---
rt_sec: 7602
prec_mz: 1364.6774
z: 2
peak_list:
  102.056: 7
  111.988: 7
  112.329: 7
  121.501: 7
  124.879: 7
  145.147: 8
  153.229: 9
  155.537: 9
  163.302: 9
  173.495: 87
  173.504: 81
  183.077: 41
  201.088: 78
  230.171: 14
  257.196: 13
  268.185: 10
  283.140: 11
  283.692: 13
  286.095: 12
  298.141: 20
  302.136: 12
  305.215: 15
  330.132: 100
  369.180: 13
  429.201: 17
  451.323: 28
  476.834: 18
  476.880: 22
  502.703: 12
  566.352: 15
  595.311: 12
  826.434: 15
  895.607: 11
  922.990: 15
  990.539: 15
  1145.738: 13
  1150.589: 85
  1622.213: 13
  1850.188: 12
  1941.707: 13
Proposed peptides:
#1 [Acetyl]-SAEVPEAASAEEQK[TMTpro]EMEDK[TMTpro] 90%
Formula: C102[13C]14H188N24[15N]4O44S
Precursor error: -0.1 ppm
Share of listed intensity explained: 51%
Bonds covered: 7 of 18
Species: Mus musculus
Order taken from the database: S1-A2, P5-S9, A10-E15, M16-E17
Peaks accounted for:
a1: 102.056
b2-H2O: 183.077
b2: 201.088
int. PEA: 298.141
a3: 302.136
intact tag: 305.215
b3: 330.132
int. PEAA: 369.180
b4: 429.201
y1: 451.323
y2: 566.352
y4: 826.434
y10++: 922.990
y15++: 1150.589

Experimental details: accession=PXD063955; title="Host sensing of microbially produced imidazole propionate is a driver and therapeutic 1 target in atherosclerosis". In terms of species, the sample is from Mus musculus. Proteolysis: trypsin. How were the spectra acquired? On Orbitrap Fusion, using HCD.